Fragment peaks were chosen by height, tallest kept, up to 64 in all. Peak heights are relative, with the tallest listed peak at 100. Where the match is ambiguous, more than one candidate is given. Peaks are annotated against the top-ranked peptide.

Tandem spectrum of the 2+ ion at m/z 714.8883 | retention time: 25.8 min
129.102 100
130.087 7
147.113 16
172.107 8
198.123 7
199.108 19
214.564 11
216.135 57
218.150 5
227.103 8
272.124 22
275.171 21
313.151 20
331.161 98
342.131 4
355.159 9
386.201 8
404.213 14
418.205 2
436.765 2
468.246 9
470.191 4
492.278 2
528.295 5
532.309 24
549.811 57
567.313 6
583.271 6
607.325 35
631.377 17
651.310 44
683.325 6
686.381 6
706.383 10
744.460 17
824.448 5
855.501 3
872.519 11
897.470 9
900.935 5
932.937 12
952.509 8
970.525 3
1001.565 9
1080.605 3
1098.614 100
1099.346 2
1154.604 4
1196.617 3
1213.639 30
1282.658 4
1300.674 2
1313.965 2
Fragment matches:
129.10 → y1-H2O
130.09 → y1-NH3
147.11 → y1
198.12 → b2-H2O
199.11 → b2-NH3
216.14 → b2
218.15 → y2
227.10 → int(PE)
275.17 → y3
313.15 → b3-H2O
331.16 → b3
342.13 → int(DPE)
355.16 → int(PEQ)
386.20 → y4-H2O
404.21 → y4
436.77 → y8²⁺
468.25 → int(PEQL)
470.19 → int(DPEQ)
492.28 → y9-H2O²⁺
532.31 → y5
549.81 → y10²⁺
567.31 → int(PEQLV)
607.33 → y11²⁺
631.38 → y6
744.46 → y7
855.50 → y8-NH3
872.52 → y8
897.47 → b8
1001.57 → y9
1080.61 → y10-H2O
1098.61 → y10
1154.60 → b10
1196.62 → y11-NH3
1213.64 → y11
1282.66 → b12
Interpretation: SKDPEQLVKEGAK (high)
Modified residues: none; Elemental formula: C61H105N17O22; Error: +0.0 ppm; Measured neutral mass: 1427.762 Da; Residues the ladder does not order: S1-K2

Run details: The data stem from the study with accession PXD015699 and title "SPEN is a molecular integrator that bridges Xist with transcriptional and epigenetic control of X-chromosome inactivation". The sample was prepared from Mus musculus. Experimental condition: material: nuclear extract; extract: GFP-trap immunoprecipitate. Digestion of the proteins employed trypsin. Spectra were acquired by HCD fragmentation; the instrument was Q Exactive HF-X.